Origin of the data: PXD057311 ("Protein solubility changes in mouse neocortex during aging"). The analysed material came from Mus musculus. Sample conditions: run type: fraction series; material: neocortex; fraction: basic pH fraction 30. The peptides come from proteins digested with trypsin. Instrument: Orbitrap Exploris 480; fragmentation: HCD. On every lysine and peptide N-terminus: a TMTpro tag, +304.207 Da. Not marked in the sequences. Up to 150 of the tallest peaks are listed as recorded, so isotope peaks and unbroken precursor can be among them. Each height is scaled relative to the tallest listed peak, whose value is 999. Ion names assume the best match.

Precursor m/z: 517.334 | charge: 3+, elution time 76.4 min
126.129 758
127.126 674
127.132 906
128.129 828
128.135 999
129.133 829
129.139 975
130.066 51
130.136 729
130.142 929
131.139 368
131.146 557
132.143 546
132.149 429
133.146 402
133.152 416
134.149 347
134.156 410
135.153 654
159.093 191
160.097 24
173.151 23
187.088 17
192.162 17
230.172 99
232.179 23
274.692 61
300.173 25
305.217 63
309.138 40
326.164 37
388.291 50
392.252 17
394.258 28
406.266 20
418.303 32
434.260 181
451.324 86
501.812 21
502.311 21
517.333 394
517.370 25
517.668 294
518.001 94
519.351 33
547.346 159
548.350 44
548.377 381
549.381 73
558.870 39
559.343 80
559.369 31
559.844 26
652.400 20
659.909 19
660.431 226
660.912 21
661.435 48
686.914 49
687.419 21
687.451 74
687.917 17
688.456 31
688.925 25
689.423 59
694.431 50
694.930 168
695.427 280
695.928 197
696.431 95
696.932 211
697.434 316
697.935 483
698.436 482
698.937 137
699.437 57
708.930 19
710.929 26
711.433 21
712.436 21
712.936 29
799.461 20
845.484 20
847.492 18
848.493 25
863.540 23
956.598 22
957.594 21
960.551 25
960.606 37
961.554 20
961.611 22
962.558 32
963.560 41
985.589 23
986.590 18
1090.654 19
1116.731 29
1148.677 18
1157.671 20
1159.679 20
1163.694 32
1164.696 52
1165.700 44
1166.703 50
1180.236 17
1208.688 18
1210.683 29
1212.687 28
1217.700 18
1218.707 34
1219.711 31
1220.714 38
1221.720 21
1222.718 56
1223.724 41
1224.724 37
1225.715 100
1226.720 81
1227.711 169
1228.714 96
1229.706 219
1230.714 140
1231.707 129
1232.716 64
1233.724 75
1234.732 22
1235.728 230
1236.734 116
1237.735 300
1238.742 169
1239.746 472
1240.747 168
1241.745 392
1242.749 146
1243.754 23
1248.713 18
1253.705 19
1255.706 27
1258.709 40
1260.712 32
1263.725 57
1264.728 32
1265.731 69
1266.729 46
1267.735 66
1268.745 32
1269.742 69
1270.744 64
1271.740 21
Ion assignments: y1 451.324 | y2 548.377 | y2 2+ 274.692 | y6 1116.731 | y6 2+ 558.870 | b1 434.260 | b2 547.346 | b3 660.431 | b5 2+ 501.812 | y3-NH3 687.451 | b5-NH3 985.589 | a1 406.266 | a2 519.351 | precursor 3+ 517.333 | imm(W) 159.093 | cleaved tag 305.217 | tag reporter 126.129 | tag reporter 127.126 | tag reporter 127.132 | tag reporter 128.129 | tag reporter 128.135 | tag reporter 129.133 | tag reporter 129.139 | tag reporter 130.136 | tag reporter 130.142 | tag reporter 131.139 | tag reporter 131.146 | tag reporter 132.143 | tag reporter 132.149 | tag reporter 133.146 | tag reporter 133.152 | tag reporter 134.149 | tag reporter 134.156 | tag reporter 135.153 | imm(W) M+1 160.097 | b5 2+ M+1 502.311 | precursor 3+ M+1 517.668 | precursor 3+ M+2 518.001 | b2 M+1 548.350 | y2 M+1 549.381 | y6 2+ M+1 559.369 | b3 M+1 661.435 | y3-NH3 M+1 688.456 | b5-NH3 M+1 986.590
Top candidate: EILWRPK, fairly high, 95%
Mods: only the fixed ones | Chemical formula: C61[13C]14H122N14[15N]4O16 | Bonds covered: 5 of 6 | Protein match: Asparagine synthetase [glutamine-hydrolyzing] (Asns, Q61024) | Residues: 461-467 | Precursor neutral mass: 1548.980 Da